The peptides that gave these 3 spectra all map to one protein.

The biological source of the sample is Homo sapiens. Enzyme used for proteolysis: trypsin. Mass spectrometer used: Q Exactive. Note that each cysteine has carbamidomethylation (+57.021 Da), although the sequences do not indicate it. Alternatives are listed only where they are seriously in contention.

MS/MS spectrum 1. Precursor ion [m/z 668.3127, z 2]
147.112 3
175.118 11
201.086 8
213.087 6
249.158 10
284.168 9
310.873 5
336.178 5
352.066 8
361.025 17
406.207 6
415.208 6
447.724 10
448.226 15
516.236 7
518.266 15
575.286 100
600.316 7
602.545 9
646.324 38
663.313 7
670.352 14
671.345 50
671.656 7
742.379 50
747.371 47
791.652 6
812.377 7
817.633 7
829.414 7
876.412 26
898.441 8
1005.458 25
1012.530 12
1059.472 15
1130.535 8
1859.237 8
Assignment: ASTAEETAGSAQGR (high, 99%)
Marked peaks:
175.118 y1+
201.086 int(AE)
518.266 y5+
575.286 y6+
646.324 y7+
747.371 y8+
876.412 y9+
1005.458 y10+
1059.472 y11-NH3+

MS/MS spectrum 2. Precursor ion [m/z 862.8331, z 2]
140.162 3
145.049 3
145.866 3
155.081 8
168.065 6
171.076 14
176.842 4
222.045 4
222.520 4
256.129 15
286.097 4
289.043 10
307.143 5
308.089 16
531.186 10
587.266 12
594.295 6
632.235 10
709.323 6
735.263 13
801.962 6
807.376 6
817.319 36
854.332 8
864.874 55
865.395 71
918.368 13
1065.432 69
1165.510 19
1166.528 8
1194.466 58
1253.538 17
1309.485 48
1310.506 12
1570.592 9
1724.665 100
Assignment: GPTCN(+0.98)EFTGQCHCR (high, 99%)
Marked peaks:
155.081 b2+
256.129 b3+
531.186 b5+
632.235 y4+
735.263 y11++
817.319 y6+
854.332 precursor-NH3++
918.368 y7+
1065.432 y8+
1194.466 y9+
1309.485 y10+
1570.592 y12+

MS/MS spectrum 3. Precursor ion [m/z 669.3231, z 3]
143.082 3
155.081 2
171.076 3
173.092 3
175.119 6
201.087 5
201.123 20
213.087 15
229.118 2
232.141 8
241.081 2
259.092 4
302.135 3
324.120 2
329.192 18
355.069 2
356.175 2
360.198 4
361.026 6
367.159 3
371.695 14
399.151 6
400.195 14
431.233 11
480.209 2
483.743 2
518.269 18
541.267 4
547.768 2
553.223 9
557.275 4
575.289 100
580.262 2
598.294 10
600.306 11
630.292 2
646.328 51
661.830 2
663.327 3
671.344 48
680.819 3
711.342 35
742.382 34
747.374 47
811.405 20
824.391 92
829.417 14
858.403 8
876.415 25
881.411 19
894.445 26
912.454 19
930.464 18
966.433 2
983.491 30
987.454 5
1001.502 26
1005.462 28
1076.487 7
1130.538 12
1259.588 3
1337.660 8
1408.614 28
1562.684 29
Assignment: RAGN(+0.98)SLAASTAEETAGSAQGR (fairly high, 95%)
Marked peaks:
143.082 int(AA)
155.081 int(TA-H2O)
173.092 int(TA)
175.119 y1+
201.087 int(AE)
201.123 int(SL)
232.141 y2+
241.081 int(EE-H2O)
259.092 int(EE)
302.135 int(TAE)
360.198 y3+
371.695 b8++
400.195 b4+
431.233 y4+
518.269 y5+
557.275 y6-H2O+
575.289 y6+
580.262 y12-H2O++
600.306 b6+
630.292 b13++
646.328 y7+
663.327 precursor-H2O+++
671.344 b7+
680.819 b14++
742.382 b8+
747.374 y8+
811.405 b9-H2O+
829.417 b9+
858.403 y9-H2O+
876.415 y9+
881.411 y19-NH3++
912.454 b10-H2O+
930.464 b10+
983.491 b11-H2O+
987.454 y10-H2O+
1001.502 b11+
1005.462 y10+
1076.487 y11+
1130.538 b12+
1259.588 b13+

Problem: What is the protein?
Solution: Laminin subunit beta-2 (LAMB2, P55268).